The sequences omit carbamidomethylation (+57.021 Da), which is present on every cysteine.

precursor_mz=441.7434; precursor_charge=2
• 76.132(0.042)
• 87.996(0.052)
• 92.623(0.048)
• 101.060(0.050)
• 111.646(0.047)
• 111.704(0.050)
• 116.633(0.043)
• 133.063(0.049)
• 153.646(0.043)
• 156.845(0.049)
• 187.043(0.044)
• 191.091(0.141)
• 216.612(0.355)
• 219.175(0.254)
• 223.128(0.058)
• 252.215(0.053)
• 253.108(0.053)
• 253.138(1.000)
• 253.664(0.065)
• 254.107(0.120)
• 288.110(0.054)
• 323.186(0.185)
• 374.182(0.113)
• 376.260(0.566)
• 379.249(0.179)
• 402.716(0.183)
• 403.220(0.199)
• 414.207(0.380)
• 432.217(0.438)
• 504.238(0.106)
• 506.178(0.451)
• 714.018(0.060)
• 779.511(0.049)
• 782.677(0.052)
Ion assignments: 379.249 is b(3) | 504.238 is y(4)
Candidate: HIKAEER
P(correct): 0.60
Other possibilities: anything else (0.40)

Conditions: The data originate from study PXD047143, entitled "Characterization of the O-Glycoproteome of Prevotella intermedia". Sample species: Prevotella intermedia ATCC 25611 = DSM 20706. Recorded for this sample: strain: ATCC 25611. The proteins had been digested by trypsin. The instrument used was Orbitrap Fusion Lumos.